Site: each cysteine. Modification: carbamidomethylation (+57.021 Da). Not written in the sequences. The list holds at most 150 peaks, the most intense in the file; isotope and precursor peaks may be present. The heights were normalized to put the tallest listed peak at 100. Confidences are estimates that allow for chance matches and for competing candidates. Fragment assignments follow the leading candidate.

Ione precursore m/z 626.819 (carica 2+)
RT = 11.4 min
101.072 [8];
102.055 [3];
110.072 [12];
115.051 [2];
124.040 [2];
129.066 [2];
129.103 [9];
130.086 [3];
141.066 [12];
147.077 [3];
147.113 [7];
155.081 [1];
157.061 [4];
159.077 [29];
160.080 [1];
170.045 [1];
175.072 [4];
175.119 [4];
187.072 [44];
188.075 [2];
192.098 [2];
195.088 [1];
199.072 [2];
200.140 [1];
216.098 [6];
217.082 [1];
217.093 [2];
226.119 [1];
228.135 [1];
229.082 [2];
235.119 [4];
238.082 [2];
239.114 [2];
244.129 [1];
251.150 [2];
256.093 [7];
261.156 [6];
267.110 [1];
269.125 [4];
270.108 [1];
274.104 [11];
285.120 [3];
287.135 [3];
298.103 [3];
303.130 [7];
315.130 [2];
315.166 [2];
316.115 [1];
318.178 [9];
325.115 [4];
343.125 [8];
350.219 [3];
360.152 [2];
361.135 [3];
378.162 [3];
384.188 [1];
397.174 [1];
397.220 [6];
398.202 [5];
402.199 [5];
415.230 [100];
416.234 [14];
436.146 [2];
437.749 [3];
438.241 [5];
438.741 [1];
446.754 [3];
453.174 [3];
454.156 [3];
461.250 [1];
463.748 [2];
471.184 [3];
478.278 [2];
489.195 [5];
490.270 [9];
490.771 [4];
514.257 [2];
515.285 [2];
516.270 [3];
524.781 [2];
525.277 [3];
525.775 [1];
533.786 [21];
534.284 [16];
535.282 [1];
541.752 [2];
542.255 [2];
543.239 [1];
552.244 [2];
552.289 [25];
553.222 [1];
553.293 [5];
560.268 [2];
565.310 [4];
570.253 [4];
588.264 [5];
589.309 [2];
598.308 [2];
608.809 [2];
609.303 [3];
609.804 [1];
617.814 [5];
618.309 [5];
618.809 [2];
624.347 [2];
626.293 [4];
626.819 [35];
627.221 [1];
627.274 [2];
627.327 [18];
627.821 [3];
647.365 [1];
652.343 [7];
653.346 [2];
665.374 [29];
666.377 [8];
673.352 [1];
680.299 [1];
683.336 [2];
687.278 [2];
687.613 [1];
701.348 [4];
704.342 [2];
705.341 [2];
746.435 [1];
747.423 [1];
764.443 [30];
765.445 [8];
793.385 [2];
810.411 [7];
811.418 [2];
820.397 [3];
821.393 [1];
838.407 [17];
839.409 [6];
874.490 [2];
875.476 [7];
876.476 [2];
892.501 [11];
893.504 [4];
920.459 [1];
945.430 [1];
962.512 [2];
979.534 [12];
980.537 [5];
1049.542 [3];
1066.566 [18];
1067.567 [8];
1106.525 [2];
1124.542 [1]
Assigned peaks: 415.230 [y4]; 187.072 [b2]; 626.819 [prec²⁺]; 764.443 [y7]; 159.077 [a2]; 665.374 [y6]; 552.289 [y5]; 533.786 [y10²⁺]; 1066.566 [y10]; 838.407 [b8]; 534.284 [y10²⁺ iso1]; 416.234 [y4 iso1]; 110.072 [imm H]; 979.534 [y9]; 274.104 [b3]; 892.501 [y8]; 490.270 [y9²⁺]; 318.178 [y3]; 129.103 [y1-H2O]; 765.445 [y7 iso1]; 343.125 [b4-H2O]; 666.377 [y6 iso1]; 101.072 [imm Q]; 1067.567 [y10 iso1]; 256.093 [b3-H2O]; 810.411 [a8]; 303.130 [internal SSQ]; 147.113 [y1]; 875.476 [y8-NH3]; 216.098 [internal SQ]; 397.220 [y4-H2O]; 839.409 [b8 iso1]; 261.156 [y2]; 402.199 [internal SSQV]; 588.264 [b6]; 618.309 [prec-NH3²⁺]; 438.241 [y8-NH3²⁺]; 489.195 [b5]; 617.814 [prec-H2O²⁺]; 980.537 [y9 iso1]; 398.202 [y4-NH3]; 553.293 [y5 iso1]; 701.348 [b7]; 235.119 [internal HP]; 490.771 [y9²⁺ iso1]; 893.504 [y8 iso1]; 269.125 [internal PGN]; 175.072 [internal SS]; 570.253 [b6-H2O]; 157.061 [internal SS-H2O]; 471.184 [b5-H2O]; 285.120 [internal SSQ-H2O]; 130.086 [y1-NH3]; 525.277 [y10-NH3²⁺]; 446.754 [y8²⁺]; 102.055 [imm E]; 147.077 [internal SS-CO]; 350.219 [internal VLH]; 361.135 [b4]; 1049.542 [y10-NH3]; 820.397 [b8-H2O]; 876.476 [y8-NH3 iso1]; 315.166 [internal SQV]; 524.781 [y10-H2O²⁺]; 1106.525 [b11]; 811.418 [a8 iso1]; 683.336 [b7-H2O]; 598.308 [y11²⁺]; 478.278 [internal QVLH]; 188.075 [b2 iso1]; 560.268 [a6]; 962.512 [y9-NH3]; 618.809 [prec-NH3²⁺ iso1]; 251.150 [internal LH]; 199.072 [internal ES-H2O]; 228.135 [internal QV]; 747.423 [y7-NH3]; 821.393 [b8-H2O iso1]; 438.741 [y8-NH3²⁺ iso1]; 217.082 [internal ES]; 200.140 [internal QV-CO]; 525.775 [y10-NH3²⁺ iso1]; 673.352 [a7]; 160.080 [a2 iso1]; 244.129 [y2-NH3]; 155.081 [internal PG]
Interpretation: GESSQVLHPGNK, 99%
Mods: none | Monoisotopic mass: 1251.6208 Da | Intensity explained: 82% | Taxon: Homo sapiens | Observed mass: 1251.623 Da

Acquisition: Sample source (organism): Homo sapiens. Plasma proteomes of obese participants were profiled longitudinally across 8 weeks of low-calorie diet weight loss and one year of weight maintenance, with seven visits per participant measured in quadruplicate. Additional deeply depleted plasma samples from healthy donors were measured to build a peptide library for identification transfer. The fragments were produced by HCD.